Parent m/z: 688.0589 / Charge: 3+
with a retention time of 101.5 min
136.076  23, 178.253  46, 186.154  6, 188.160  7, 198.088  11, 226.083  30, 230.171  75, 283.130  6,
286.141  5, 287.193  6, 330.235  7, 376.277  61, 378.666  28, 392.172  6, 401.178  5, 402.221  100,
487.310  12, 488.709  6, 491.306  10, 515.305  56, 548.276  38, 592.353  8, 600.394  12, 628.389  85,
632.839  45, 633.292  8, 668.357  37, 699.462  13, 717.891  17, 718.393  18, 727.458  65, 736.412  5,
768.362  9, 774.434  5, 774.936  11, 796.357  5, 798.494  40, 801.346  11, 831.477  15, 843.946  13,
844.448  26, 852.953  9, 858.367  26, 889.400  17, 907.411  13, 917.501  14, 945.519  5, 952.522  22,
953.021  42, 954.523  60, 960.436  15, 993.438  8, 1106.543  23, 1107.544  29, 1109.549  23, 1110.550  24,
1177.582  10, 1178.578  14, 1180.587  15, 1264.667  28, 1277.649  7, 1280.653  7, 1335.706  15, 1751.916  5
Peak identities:
230.171: tag ion
287.193: b1
376.277: y1
600.394: a4
628.389: b4
632.839: y9^2
668.357: y10^2
699.462: a5
717.891: y11^2
718.393: y11^2 13C
727.458: b5
798.494: b6
1264.667: y9
1335.706: y10
Proposed peptide: (+229.16)-GEIVVAMIDEEATVK(+229.16) 35%
Measured neutral mass: 2061.155 Da

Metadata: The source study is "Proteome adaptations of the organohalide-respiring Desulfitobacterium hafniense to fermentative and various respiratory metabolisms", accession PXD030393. The analysed material came from Desulfitobacterium hafniense DCB-2. Sample conditions: strain: DCB-2; material: cells; extract: OFF-Gel peptide fraction; fraction: 06. Peptides were generated by digestion with trypsin. MS instrument: Orbitrap Fusion Lumos | fragmentation: HCD.